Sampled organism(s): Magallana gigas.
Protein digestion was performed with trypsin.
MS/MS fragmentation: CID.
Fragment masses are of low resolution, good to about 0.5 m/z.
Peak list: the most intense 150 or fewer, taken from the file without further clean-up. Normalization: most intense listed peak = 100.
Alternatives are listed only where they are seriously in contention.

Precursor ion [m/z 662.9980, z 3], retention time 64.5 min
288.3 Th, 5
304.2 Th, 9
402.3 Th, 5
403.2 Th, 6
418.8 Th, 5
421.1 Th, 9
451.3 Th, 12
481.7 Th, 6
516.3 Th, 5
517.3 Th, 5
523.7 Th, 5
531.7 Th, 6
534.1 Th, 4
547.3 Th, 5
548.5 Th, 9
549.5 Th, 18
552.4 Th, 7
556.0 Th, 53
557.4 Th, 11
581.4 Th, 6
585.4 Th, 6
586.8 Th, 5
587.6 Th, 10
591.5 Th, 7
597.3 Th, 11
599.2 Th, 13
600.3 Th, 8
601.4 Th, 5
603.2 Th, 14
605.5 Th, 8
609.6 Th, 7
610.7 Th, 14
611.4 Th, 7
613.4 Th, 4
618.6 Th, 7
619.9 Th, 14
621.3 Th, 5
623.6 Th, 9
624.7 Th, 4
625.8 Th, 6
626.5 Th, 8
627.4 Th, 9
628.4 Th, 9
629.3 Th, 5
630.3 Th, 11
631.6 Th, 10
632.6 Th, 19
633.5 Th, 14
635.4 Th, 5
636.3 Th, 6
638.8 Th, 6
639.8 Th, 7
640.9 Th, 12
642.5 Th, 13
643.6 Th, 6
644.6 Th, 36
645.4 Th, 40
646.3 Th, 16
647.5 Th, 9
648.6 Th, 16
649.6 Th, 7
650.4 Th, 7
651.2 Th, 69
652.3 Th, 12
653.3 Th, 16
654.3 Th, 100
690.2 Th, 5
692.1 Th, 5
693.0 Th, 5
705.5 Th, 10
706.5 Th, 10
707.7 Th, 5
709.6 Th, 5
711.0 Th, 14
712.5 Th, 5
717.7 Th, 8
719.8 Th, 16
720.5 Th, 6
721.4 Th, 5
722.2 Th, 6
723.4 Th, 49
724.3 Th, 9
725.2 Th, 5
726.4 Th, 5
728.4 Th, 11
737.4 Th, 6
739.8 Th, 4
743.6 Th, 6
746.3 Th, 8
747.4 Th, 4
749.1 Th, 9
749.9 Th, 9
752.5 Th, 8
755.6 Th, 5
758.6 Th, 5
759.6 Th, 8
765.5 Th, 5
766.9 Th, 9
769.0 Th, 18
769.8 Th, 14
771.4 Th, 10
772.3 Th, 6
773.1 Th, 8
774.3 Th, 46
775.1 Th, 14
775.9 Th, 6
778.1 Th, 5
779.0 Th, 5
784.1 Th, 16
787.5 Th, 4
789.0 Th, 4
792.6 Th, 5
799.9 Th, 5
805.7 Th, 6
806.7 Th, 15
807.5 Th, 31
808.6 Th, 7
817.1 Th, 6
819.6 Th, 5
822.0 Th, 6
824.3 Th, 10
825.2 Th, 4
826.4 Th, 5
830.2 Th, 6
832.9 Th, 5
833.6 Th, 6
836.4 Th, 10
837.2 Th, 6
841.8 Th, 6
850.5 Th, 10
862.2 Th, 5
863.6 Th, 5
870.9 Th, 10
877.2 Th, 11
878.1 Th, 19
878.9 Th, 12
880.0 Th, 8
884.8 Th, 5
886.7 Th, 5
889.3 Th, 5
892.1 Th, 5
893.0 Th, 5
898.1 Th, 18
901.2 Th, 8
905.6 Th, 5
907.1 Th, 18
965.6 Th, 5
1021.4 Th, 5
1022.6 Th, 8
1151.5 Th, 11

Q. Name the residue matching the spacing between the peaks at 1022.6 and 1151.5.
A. The step is 128.9; glutamate (E) has residue mass 129.0 and matches it.

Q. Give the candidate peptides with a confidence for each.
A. SSFVQISGTDELGNTYLR
Probability correct: 0.99

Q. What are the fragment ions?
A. 723.4 y6, 645.4 b6-17, 644.6 b6-18, 907.1 y16^2 or b17^2, 769.0 b15^2, 549.5 b5, 784.1 y14^2, 646.3 b6-17 13C, 619.9 y11^2, 451.3 y3, 1151.5 b11, 836.4 y7, 705.5 y6-18, 850.5 b16^2, 724.3 y6 13C, 304.2 b3-18, 1022.6 b10, 552.4 y4, 837.2 y7 13C, 288.3 y2, 965.6 y8

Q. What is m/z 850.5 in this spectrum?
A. m/z 850.5 corresponds to b16^2, i.e. the first 16 residues (SSFVQISGTDELGNTY), charge 2+.

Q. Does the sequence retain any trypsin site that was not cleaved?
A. Missed cleavages: none.